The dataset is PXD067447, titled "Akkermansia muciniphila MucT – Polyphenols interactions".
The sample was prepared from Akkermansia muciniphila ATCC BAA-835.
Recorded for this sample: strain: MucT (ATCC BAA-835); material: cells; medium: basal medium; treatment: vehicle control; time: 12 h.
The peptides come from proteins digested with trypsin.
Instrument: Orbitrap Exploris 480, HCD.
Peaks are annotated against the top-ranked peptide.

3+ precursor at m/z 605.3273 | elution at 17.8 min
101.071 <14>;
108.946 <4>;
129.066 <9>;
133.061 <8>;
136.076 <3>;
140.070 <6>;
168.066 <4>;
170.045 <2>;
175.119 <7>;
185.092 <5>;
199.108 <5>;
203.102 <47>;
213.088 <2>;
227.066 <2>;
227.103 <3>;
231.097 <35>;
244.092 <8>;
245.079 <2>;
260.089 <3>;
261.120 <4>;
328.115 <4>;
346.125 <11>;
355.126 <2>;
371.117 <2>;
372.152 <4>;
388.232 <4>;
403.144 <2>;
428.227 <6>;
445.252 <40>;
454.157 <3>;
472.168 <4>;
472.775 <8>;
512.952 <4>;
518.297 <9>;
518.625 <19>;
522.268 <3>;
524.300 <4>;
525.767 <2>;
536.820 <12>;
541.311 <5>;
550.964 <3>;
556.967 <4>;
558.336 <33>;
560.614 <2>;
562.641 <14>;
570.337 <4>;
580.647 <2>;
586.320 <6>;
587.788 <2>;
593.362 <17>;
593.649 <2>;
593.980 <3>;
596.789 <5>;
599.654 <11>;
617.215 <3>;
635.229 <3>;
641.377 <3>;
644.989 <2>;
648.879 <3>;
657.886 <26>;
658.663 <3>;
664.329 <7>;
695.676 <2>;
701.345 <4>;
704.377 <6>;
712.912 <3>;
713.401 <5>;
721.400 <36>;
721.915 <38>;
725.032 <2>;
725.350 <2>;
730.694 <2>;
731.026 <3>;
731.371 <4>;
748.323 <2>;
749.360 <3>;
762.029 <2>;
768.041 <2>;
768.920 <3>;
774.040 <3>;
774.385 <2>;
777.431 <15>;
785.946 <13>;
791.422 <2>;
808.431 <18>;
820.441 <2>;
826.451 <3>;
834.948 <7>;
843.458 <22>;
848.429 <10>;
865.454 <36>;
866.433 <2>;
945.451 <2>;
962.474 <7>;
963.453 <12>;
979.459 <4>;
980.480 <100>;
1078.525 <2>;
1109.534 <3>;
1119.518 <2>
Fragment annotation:
101.071	a2
129.066	b2
175.119	y1
244.092	b3
355.126	b4-NH3
372.152	b4
472.775	y8++
518.297	int. EIKF
524.300	y13+++
536.820	y9++
562.641	y14+++
570.337	y5
586.320	y15+++
593.362	y10++
599.654	precursor-NH3+++
641.377	y6
648.879	y11-H2O++
657.886	y11++
712.912	y12-H2O++
713.401	y12-NH3++
721.915	y12++
777.431	y13-NH3++
785.946	y13++
820.441	b15++
834.948	y14-NH3++
843.458	y14++
Best candidate: GADQQEIKFRAPVQAR (near certain, 99%)
Modifications: none | Monoisotopic mass: 1812.9595 Da | Explained intensity: 31% | Bonds covered: 11 of 15 | Protein match: Beta-galactosidase (Amuc_1686, B2UM60) | Location: 643-658 | Organism: Akkermansia muciniphila | Order not fixed by the main ion series: F9-R10, P12-A15
Likely co-fragmented peptide: TEDGSYLGRVN (2+, m/z 605.79): y1 133.061, b2 231.097, b3 346.125, y3 388.232, b4 403.144, y4 445.252, y5 558.336, y6 721.400, y7 808.431, y8 865.454, y9 980.480